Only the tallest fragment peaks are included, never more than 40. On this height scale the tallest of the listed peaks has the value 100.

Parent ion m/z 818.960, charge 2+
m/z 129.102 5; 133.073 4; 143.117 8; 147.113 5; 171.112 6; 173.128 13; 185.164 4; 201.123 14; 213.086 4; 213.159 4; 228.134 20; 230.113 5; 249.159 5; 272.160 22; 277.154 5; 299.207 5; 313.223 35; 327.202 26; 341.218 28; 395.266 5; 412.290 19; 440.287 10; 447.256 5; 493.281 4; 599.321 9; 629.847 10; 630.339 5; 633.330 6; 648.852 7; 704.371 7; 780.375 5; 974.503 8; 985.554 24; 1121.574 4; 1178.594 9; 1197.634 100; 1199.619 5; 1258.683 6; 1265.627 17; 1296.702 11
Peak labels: y1+ +K 147.113 | y9+ 985.554 | y9++ 493.281 | y11+ +PD 1197.634 | y11++ 599.321 | y12+ +V 1296.702 | y12++ 648.852 | b2+ +LG 171.112 | b3+ +G 228.134 | b4+ +I 341.218 | b5+ +V 440.287 | y1-H2O+ 129.102 | y3-H2O+ 313.223 | a2+ 143.117 | a5+ 412.290 | internal IV-CO 185.164 | internal PD 213.086 | internal IV 213.159 | internal SAL 272.160 | internal GGIV 327.202
Suggested sequence: LGGIVPDPEEIVSALK
ID confidence: 0.70
Runners-up: LGGIVPDPDEIVTALK - 0.20
Neutral mass: 1635.905 Da

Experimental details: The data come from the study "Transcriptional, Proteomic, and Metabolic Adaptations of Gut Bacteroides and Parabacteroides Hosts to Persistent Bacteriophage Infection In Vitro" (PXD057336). Proteins were subjected to digestion with trypsin. Fragmentation: HCD; instrument: Orbitrap Exploris 480.